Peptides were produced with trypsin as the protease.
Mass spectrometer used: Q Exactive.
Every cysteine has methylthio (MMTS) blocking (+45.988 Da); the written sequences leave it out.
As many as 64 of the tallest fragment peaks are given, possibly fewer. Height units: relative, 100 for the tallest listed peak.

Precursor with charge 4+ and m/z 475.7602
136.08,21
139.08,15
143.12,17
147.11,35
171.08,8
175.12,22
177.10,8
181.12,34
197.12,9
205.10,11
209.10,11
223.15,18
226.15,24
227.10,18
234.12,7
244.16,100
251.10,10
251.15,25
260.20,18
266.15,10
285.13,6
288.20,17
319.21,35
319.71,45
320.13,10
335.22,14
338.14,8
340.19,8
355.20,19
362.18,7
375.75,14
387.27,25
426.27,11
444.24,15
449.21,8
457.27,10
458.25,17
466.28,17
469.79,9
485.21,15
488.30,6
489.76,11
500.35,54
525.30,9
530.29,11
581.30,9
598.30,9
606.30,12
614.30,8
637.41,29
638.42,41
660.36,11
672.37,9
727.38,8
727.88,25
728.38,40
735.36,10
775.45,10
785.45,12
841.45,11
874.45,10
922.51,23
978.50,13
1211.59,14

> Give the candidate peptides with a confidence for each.
FGIKPEIHHIFHAEPK
Conf.: secure, 99%

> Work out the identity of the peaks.
y1 = 147.11 | y2 = 244.16 | y4 = 444.24 | y5 = 581.30 | y6 = 728.38 | y7 = 841.45 | y8 = 978.50 | y8++ = 489.76 | y12++ = 727.88 | b2 = 205.10 | b6 = 672.37 | b7 = 785.45 | b8 = 922.51 | b9++ = 530.29 | b11++ = 660.36 | y2-H2O = 226.15 | y3-H2O = 355.20 | a2 = 177.10 | int(HAE-H2O) = 320.13 | int(HAE) = 338.14 | int(PEI) = 340.19 | int(FHAE) = 485.21 | int(PEIHH) = 614.30 | int(PEIHHI) = 727.38

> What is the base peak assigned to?
m/z 244.16 corresponds to y2, i.e. the last 2 residues (PK), charge 1+.